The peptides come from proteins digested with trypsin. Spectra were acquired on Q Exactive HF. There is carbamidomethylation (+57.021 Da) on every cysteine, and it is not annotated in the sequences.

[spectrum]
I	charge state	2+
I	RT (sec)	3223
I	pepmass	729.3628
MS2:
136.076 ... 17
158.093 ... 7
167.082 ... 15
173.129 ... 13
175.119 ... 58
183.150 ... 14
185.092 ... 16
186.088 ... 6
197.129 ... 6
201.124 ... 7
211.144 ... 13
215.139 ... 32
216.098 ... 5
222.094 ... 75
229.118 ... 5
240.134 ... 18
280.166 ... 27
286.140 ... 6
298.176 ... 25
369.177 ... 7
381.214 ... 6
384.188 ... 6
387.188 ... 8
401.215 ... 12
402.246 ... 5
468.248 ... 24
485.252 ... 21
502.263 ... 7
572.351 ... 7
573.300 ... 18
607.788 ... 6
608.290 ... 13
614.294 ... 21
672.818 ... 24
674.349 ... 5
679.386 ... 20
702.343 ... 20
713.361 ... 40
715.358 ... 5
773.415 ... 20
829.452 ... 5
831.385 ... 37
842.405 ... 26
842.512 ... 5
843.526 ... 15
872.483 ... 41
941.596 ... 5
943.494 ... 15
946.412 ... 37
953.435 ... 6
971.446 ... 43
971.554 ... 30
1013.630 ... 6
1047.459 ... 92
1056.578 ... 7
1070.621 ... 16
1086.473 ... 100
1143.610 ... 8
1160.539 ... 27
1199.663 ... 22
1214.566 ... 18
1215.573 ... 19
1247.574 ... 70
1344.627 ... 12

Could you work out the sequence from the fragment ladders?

The neutral mass calculated from the precursor m/z 729.3628 and charge 2+ is 1456.711 Da.

From a start of water plus a proton (19.018), the y ions read from the C-terminal end:
y1 175.119: +156.101 = R
y3 401.215: +226.096 = possibly E + P
y4 502.263: +101.048 = T
y5 573.300: +71.037 = A
y6 702.343: +129.043 = E
y7 831.385: +129.042 = E
y8 946.412: +115.027 = D
y9 1047.459: +101.047 = T
y10 1160.539: +113.080 = L/I
y11 1247.574: +87.035 = S
y12 1344.627: +97.053 = P
End of the y ladder to MH+: 113.09 = L/I

b-ion ladder, read starting at the N-terminus, from a single proton (1.007):
b2 211.144: +210.137 = possibly L/I + P
b3 298.176: +87.032 = S

Putting the steps together: LPSLTDEEAT<226.096>R. This is not a full sequence. Mass does not tell L from I, so L stands for either.

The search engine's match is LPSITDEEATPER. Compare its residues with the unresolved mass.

PE accounts for the 226.096 gap (calc. 226.095).
Its calculated mass is 1456.705 Da, and the precursor gives 1456.711.

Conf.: 99%
Interpreted peaks: y1-NH3 = 158.09, y1 = 175.12, a2 = 183.15, b2 = 211.14, b3-H2O = 280.17, b3 = 298.18, y3-NH3 = 384.19, y3 = 401.22, y4 = 502.26, y5 = 573.30, y12++ = 672.82, y6 = 702.34, y7 = 831.39, y8 = 946.41, y9 = 1047.46, y10 = 1160.54, y11 = 1247.57, y12 = 1344.63